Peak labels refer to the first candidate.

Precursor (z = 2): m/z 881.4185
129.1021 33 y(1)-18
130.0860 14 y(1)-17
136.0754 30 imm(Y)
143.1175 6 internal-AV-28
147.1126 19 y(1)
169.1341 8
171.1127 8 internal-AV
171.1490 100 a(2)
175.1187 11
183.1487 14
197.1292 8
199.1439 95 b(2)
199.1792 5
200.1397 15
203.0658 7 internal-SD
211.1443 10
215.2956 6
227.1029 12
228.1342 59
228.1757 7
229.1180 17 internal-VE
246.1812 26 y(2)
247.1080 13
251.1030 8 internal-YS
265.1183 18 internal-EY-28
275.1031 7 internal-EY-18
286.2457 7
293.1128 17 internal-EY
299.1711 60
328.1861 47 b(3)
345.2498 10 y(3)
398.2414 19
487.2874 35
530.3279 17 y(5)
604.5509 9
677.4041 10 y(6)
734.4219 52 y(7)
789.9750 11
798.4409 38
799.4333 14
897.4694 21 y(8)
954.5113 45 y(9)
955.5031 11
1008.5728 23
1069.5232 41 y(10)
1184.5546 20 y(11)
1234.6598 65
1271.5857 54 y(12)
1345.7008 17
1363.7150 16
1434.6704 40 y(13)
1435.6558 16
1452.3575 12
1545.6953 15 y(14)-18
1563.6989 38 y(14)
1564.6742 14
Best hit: VVEYSDDGYGFNAVVK [confident]
Monoisotopic mass: 1760.8257 Da
Share of listed intensity explained: 60%
Bonds covered: 13 of 15
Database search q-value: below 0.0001
Neutral mass: 1760.822 Da

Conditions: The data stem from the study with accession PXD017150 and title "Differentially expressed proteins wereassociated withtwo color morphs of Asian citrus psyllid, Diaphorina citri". Species of origin: Diaphorina citri. Digested with trypsin. Acquisition was done on Q Exactive.